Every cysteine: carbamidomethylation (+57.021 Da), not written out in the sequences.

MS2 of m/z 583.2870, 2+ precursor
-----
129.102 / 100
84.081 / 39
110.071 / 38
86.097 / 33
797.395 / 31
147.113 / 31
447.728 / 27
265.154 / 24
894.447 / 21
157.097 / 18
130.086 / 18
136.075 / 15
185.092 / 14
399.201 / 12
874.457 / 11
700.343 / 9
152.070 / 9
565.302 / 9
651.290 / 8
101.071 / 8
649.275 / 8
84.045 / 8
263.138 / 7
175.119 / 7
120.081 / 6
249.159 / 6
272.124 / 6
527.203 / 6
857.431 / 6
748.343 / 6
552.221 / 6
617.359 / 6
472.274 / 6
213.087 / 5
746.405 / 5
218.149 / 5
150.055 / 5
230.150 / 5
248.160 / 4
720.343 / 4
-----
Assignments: 84.045: immonium E-H2O | 84.081: immonium K-NH3 | 110.071: immonium H | 129.102: a2+ | 130.086: y1-NH3+ | 147.113: y1+ | 157.097: b2+ | 185.092: internal-DP-CO | 213.087: internal-DP | 272.124: b3+ | 399.201: y7++ | 447.728: y8++ | 552.221: internal-PGEMH | 649.275: internal-PPGEMH | 651.290: internal-PGEMHV | 700.343: y6+ | 797.395: y7+ | 894.447: y8+
Candidate sequences:
#1 GVDPPGEMHVK - near certain
Elemental formula: C50H80N14O16S; Monoisotopic mass: 1164.5597 Da; Precursor error: -0.3 ppm; Explained intensity: 67%; Bond coverage: 5 of 10; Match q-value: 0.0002; Order not shown by the fragments: G1-V2, G6-V10

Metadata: The study covers Aedes aegypti and Dengue virus. Proteins were subjected to digestion with trypsin.